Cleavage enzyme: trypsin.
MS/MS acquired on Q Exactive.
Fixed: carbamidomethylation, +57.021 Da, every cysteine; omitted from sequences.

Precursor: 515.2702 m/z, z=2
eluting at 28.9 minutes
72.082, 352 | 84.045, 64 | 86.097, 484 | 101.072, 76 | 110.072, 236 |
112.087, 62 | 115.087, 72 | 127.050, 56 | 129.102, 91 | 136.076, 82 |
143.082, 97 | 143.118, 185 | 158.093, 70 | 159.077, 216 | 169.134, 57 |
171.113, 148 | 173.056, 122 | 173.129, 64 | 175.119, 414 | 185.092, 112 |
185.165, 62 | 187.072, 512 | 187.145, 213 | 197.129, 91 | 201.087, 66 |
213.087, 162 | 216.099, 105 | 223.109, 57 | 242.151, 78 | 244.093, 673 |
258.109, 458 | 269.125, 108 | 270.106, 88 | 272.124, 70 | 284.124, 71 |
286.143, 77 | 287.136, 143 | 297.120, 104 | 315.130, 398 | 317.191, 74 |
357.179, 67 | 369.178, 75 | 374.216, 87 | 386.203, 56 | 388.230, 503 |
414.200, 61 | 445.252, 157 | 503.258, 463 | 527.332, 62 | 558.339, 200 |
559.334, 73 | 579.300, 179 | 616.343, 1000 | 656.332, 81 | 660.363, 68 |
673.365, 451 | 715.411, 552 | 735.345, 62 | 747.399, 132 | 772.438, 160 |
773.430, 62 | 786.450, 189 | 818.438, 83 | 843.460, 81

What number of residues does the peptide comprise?
It has 11 residues.

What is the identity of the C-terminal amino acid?
R (arginine).

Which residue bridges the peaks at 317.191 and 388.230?
The gap equals 71.039 and corresponds to alanine (A), which has a residue mass of 71.037.

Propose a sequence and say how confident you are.
GDAAVLDAAAR
Assignment confidence: 0.99

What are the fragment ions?
72.082  V immonium
86.097  L/I immonium
112.087  R-NH3 immonium
115.087  int AA-CO
143.082  int AA
143.118  int AV-CO
158.093  y1-NH3
159.077  int DA-CO
171.113  int AV
173.056  b2
175.119  y1
187.072  int DA
216.099  a3
242.151  int AAV
244.093  b3
258.109  int DAA
287.136  a4
297.120  b4-H2O
315.130  b4
317.191  y3
357.179  int DAAV
386.203  a5
388.230  y4
414.200  b5
503.258  y5
616.343  y6
715.411  y7
786.450  y8

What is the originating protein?
Histidinol dehydrogenase (hisD, Q0RFU6), residues 46 to 56.

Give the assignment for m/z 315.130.
mz=315.130; ion=b4; description=the first 4 residues (GDAA), charge 1+